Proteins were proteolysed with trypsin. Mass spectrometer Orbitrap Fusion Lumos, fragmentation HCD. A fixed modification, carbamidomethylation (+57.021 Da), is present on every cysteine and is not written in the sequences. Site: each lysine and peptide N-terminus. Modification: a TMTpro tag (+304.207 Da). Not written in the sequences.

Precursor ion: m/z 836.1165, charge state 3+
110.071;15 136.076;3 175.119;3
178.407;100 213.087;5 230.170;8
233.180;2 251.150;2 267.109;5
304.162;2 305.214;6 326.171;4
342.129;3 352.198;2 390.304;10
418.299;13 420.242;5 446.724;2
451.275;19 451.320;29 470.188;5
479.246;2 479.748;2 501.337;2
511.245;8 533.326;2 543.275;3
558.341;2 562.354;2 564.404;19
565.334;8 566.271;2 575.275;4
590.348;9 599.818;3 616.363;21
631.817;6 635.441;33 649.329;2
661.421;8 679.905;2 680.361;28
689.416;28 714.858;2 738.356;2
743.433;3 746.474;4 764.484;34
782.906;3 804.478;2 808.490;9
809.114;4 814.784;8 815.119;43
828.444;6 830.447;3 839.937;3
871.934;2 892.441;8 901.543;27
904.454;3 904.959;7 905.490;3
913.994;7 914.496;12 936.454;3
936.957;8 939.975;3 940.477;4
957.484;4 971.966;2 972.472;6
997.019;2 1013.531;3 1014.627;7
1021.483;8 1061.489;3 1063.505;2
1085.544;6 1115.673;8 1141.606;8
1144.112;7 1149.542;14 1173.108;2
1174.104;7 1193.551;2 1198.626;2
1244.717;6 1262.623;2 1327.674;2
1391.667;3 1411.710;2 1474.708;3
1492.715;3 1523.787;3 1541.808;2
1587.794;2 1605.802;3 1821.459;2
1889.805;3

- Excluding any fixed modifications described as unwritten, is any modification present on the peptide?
  Yes. What should be reported: oxidation on M2.

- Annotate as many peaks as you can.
  immonium H 110.071
internal DP 213.087
internal LH 251.150
internal HE 267.109
intact tag 305.214
internal PDE 342.129
internal TLH 352.198
a1 390.304
b1 418.299
y5^2+ 451.275
y1 451.320
internal PDEQ 470.188
b2-CH4SO 501.337
y7^2+ 558.341
y2 564.404
b2 565.334
b3-CH4SO 616.363
y3 635.441
b3 680.361
y10^2+ 743.433
y4-H2O 746.474
y4 764.484
precursor-CH4SO^3+ 814.784
b5-CH4SO 828.444
precursor-NH3^3+ 830.447
b12^2+ 871.934
b5 892.441
y5 901.543
y13-NH3^2+ 905.490
y13^2+ 913.994
y13^2+ M+1 914.496
b13^2+ 936.454
b6-CH4SO 957.484
b14^2+ 971.966
y6 1014.627
b6 1021.483
b7-CH4SO 1085.544
y7 1115.673
b7 1149.542
b8-CH4SO 1198.626
y8 1244.717
b8 1262.623
b9-CH4SO 1327.674
b9 1391.667
b10-H2O 1474.708
b10 1492.715
b11-CH4SO 1541.808
b11-H2O 1587.794
b11 1605.802

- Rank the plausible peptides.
  IM[Oxidation]DPDEQLETLHEALK, confident, 99%

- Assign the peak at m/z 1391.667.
  The peak at m/z 1391.667 is b9: the first 9 residues (IMDPDEQLE), charge 1+.

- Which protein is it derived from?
  N-chimaerin (CHN1, P15882), residues 369 to 384.